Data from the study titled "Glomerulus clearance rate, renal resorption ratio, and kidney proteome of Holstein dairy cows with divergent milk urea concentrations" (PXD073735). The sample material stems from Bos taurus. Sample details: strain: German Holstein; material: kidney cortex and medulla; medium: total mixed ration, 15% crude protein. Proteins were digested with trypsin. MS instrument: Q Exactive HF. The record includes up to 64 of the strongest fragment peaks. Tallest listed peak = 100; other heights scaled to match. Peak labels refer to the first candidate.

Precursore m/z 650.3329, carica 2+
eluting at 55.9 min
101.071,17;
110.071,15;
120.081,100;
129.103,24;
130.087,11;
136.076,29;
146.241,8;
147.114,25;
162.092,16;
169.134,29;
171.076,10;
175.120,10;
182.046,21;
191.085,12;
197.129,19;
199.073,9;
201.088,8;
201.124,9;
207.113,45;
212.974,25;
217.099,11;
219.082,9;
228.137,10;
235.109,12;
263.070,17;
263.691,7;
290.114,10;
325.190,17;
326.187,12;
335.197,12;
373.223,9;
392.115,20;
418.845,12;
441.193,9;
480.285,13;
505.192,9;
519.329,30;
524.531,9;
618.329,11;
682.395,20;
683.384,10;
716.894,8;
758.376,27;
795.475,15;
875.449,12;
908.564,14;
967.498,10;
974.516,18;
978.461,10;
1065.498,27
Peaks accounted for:
- y1, 147.114
- y4, 519.329
- y5, 682.395
- y6, 795.475
- y7, 908.564
- b2, 263.070
- b3, 392.115
- b4, 505.192
- y1-H2O, 129.103
- y1-NH3, 130.087
- b2-CH4SO, 199.073
- internal PFK, 373.223
- imm. F, 120.081
- imm. Y, 136.076
Top candidate: DM(ox)ELIYPFKK (90%)
Modified residues: oxidation on M2
Formula: C61H94N12O17S
Theoretical neutral mass: 1298.6581 Da
Precursor mass error: -5.2 ppm
Matched intensity: 39%
Bonds covered: 6 of 9
Protein: Epoxide hydrolase 1 (EPHX1, A0A3Q1M9R4)
Protein positions: 337-346
Species: Bos taurus
Precursor neutral mass: 1298.651 Da
Order not shown by the fragments: D1-M2, P7-K9
Probably mixed in: FSSGYYDFSVK (2+, m/z 650.30): b2 235.109, y4 480.285, y6 758.376, y8 978.461, y9 1065.498